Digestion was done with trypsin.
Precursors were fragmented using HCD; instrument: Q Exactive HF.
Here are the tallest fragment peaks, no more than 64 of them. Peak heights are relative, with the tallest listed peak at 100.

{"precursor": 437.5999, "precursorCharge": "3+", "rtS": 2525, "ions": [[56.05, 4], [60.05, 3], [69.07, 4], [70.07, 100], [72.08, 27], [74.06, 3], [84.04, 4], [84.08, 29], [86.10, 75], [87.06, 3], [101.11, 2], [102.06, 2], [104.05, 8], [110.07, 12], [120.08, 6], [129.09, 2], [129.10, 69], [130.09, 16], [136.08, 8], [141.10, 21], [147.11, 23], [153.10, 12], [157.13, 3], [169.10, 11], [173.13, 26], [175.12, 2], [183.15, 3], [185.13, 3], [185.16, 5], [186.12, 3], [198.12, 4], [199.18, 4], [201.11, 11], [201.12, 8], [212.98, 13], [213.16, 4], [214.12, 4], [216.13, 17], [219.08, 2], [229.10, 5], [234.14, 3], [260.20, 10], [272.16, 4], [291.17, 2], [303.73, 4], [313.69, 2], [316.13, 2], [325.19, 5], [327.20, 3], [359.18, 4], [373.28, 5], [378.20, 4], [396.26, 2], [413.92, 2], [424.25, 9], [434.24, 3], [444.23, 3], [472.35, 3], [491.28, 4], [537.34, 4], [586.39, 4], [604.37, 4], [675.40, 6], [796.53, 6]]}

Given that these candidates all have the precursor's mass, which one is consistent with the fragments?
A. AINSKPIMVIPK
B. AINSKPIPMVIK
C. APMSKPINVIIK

Choice C (APMSKPINVIIK).

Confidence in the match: 99%
Peak labels: 60.05 [imm(S)], 70.07 [imm(P)], 72.08 [imm(V)], 74.06 [y1++], 84.08 [imm(K-NH3)], 86.10 [imm(L/I)], 87.06 [imm(N)], 101.11 [imm(K)], 104.05 [imm(M)], 129.10 [y1-H2O], 130.09 [y1-NH3], 141.10 [a2], 147.11 [y1], 169.10 [b2], 185.16 [int VI-CO], 186.12 [int NV-CO], 198.12 [int SK-H2O], 201.11 [int PM-CO], 213.16 [int VI], 214.12 [int NV], 216.13 [int SK], 219.08 [int MS], 229.10 [int PM], 260.20 [y2], 316.13 [int PMS], 325.19 [int PIN], 327.20 [int INV], 373.28 [y3], 424.25 [int PINV], 444.23 [int PMSK], 472.35 [y4], 537.34 [int PINVI], 586.39 [y5], 796.53 [y7]